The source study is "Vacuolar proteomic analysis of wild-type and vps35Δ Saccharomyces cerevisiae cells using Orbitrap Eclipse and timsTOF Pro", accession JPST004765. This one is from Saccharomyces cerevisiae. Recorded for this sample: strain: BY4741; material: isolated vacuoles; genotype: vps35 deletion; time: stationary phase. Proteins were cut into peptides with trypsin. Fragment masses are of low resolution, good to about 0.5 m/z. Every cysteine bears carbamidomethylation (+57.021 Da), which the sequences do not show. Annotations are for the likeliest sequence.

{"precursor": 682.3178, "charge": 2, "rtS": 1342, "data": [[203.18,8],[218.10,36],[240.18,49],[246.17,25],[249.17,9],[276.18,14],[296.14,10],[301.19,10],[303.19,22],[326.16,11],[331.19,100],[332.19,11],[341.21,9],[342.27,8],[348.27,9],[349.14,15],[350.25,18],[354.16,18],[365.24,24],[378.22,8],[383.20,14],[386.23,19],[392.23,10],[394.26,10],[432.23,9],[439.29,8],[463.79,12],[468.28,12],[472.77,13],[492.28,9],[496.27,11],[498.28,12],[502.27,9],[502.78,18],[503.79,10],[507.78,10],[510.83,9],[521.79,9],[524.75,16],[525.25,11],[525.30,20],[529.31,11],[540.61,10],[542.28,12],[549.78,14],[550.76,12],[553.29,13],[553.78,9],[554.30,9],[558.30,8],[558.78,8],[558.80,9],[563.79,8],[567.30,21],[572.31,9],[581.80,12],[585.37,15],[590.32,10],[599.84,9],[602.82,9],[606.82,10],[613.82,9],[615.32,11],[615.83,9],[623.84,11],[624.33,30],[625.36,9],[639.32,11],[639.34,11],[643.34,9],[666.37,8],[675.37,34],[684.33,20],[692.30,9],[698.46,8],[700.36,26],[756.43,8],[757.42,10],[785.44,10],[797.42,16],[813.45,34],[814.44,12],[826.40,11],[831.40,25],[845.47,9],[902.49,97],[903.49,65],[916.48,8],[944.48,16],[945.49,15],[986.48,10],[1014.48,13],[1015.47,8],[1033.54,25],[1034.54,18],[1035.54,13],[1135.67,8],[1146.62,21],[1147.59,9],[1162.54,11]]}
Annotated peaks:
| m/z | ion |
|---|---|
| 203.18 | y2 |
| 218.10 | b2 |
| 303.19 | a3 |
| 331.19 | b3 |
| 350.25 | y3 |
| 558.30 | b6-H2O |
| 675.37 | y6 |
| 826.40 | b8 |
| 845.47 | y8 |
| 902.49 | y9 |
| 903.49 | y9 isotope |
| 1014.48 | b10 |
| 1015.47 | b10 isotope |
| 1033.54 | y10 |
| 1034.54 | y10 isotope |
| 1146.62 | y11 |
| 1147.59 | y11 isotope |
Hits:
1. GCLMGGIHGMFLA | confident, 99%
Modifications: only the fixed ones
Formula: C59H94N16O15S3
Precursor error: -2.7 ppm
Matched intensity: 32%
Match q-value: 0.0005
Precursor neutral mass: 1362.621 Da
Peptide ends: one end was not made by the enzyme
Stretches of unproven order: G1-C2, G6-I7, G9-M10, L12-A13